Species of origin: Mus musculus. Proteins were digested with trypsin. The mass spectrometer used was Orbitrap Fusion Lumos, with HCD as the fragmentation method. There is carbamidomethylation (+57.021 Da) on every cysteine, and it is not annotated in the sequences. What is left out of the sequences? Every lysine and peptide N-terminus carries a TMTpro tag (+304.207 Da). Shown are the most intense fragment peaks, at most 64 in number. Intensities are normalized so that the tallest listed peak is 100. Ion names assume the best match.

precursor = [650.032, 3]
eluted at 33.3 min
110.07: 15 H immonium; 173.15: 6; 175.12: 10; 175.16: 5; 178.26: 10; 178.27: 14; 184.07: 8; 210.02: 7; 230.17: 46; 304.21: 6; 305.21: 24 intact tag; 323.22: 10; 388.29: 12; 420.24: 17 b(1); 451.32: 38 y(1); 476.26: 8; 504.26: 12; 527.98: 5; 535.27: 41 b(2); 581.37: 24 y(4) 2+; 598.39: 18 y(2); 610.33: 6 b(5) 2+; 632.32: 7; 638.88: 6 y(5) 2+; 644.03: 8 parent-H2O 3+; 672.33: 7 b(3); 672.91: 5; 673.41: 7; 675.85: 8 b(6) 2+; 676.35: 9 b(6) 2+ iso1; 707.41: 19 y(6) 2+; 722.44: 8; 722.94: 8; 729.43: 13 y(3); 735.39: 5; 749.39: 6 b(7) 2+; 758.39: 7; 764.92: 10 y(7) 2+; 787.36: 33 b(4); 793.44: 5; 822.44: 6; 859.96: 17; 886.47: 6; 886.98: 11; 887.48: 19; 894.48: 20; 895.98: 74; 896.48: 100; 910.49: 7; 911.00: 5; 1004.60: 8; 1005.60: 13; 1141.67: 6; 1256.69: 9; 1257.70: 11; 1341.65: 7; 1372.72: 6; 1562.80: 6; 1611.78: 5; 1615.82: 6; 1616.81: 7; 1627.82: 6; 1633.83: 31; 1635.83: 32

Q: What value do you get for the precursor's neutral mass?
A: 1947.074 Da, the result of (m/z minus 1.00728) times 3.

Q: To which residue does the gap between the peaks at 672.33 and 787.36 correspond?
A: The peaks are 115.03 apart, matching aspartate (D) with residue mass 115.03.

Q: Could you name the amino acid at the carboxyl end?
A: K (lysine).

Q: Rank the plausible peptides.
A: {"DDHDKMFK": "99%"}